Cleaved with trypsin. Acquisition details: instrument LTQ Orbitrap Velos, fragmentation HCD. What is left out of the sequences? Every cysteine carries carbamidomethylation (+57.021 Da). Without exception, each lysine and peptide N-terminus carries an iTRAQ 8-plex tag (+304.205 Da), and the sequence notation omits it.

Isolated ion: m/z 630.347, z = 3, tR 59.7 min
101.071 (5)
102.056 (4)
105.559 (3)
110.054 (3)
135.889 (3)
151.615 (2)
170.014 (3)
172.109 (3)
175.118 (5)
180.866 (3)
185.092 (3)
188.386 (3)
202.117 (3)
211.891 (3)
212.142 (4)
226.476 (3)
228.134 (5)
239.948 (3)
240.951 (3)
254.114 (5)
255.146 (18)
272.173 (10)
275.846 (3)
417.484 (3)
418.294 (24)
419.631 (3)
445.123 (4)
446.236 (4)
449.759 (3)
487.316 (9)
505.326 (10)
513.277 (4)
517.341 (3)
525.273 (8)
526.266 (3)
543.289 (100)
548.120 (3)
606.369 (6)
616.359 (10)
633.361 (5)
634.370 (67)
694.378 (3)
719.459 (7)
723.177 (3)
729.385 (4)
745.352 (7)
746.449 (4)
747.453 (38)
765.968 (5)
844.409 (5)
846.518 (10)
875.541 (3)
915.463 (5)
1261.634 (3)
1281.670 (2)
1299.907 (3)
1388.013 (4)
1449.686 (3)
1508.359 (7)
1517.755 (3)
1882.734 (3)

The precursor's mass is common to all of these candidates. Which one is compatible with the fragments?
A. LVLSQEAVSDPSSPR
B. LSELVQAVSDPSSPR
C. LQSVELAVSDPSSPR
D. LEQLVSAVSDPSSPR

B: LSELVQAVSDPSSPR. Matched fragment ions of the b and y series: 8 for A, 12 for B, 8 for C and 8 for D.

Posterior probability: 0.99
Annotation: Imm-Q at 101.071 | Imm-E at 102.056 | y1 at 175.118 | internal PS at 185.092 | internal VQ at 228.134 | y2-NH3 at 255.146 | y2 at 272.173 | b1 at 418.294 | y4 at 446.236 | b2-H2O at 487.316 | b2 at 505.326 | y5-H2O at 525.273 | y5-NH3 at 526.266 | y5 at 543.289 | a3 at 606.369 | b3-H2O at 616.359 | b3 at 634.370 | a4 at 719.459 | y7 at 745.352 | b4 at 747.453 | y8 at 844.409 | b5 at 846.518 | y9 at 915.463